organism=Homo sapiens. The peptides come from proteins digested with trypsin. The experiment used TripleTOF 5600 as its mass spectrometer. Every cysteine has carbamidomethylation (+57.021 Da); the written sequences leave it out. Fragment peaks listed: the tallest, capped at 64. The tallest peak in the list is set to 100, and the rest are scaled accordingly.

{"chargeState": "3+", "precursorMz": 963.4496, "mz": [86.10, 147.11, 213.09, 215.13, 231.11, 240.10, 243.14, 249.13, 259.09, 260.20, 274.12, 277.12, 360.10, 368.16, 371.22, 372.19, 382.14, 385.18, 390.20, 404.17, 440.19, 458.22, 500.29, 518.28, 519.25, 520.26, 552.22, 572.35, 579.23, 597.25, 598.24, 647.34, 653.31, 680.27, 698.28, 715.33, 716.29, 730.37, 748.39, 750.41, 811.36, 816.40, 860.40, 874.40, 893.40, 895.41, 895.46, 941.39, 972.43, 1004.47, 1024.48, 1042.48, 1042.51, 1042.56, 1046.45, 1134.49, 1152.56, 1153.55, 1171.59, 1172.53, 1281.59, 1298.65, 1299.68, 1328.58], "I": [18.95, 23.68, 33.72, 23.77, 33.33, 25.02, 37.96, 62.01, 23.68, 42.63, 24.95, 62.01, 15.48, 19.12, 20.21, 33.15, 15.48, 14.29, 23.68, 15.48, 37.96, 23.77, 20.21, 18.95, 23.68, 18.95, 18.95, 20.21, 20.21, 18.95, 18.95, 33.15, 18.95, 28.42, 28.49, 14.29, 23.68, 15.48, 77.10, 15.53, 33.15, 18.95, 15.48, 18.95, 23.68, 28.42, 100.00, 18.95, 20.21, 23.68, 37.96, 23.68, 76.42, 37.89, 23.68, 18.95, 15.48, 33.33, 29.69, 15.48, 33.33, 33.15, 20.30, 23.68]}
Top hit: EFLEPDSWETLDQQQFFTEEELK
Confidence in the match: probable, 90%
PTMs: none
Observed mass: 2887.327 Da
Peak assignments:
86.10	imm. L/I
249.13	a2
260.20	y2
277.12	b2
372.19	b3-H2O
390.20	b3
518.28	y4
519.25	b4
647.34	y5
716.29	int. PDSWET
730.37	y6-H2O
748.39	y6
895.46	y7
1004.47	b8
1042.51	y8
1152.56	y9-H2O
1153.55	y9-NH3
1281.59	y10-NH3
1298.65	y10